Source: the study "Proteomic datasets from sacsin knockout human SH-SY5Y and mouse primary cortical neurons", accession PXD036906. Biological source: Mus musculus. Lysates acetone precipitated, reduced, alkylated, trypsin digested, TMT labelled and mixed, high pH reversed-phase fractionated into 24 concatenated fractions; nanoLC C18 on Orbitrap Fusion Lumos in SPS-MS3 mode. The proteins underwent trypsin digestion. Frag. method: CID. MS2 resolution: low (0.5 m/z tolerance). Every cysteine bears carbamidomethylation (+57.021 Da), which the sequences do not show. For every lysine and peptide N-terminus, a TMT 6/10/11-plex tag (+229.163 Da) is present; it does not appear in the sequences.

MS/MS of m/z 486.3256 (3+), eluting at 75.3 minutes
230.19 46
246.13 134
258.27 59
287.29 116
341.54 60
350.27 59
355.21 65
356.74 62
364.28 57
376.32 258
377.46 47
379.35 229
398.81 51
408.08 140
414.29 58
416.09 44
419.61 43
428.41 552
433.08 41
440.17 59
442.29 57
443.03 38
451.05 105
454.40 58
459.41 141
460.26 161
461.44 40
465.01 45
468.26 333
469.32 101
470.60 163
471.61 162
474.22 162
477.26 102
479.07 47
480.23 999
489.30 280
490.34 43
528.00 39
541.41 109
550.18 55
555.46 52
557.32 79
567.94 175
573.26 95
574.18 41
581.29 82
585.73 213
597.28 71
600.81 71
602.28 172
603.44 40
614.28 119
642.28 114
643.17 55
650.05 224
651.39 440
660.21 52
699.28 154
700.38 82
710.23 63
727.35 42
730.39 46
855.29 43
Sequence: REVIQILK, probability 0.95
PTMs: only the fixed ones | Chemical formula: C61[13C]8H123N15[15N]2O16 | Precursor error: +0.5 ppm | Matched intensity: 36% | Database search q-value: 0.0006 | Precursor neutral mass: 1455.955 Da
Fragment assignments: [(364.28, "b4++"), (376.32, "y1"), (377.46, "y1 isotope"), (428.41, "b5++"), (480.23, "p-H2O+++"), (489.30, "y2"), (490.34, "y2 isotope"), (541.41, "b7++"), (597.28, "b3-NH3"), (602.28, "y3"), (603.44, "y3 isotope"), (614.28, "b3"), (727.35, "b4"), (730.39, "y4")]